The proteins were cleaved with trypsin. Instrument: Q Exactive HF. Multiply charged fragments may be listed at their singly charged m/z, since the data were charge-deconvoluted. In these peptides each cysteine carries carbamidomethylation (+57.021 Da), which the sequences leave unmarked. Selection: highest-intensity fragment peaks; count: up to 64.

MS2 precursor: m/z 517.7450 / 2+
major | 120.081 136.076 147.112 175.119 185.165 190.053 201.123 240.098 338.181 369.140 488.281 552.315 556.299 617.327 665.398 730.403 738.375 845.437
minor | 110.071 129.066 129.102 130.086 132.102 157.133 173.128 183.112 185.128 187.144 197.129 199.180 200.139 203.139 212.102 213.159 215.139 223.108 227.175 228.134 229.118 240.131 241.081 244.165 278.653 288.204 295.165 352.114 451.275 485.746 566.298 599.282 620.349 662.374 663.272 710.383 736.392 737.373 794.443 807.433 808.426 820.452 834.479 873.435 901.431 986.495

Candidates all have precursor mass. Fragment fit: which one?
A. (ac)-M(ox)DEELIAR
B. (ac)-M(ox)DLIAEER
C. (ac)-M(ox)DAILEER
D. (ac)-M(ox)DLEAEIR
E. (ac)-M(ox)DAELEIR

D, that is, (ac)-M(ox)DLEAEIR. How many b and y ions does each candidate match? 4 for A, 5 for B, 4 for C, 7 for D and 5 for E.

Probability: 0.99
Fragment ions: y1 = 175.119 | b1 = 190.053 | b2-CH4SO = 241.081 | y2 = 288.204 | p-CH4SO²⁺ = 485.746 | y4 = 488.281 | y5 = 617.327 | y6 = 730.403 | y7 = 845.437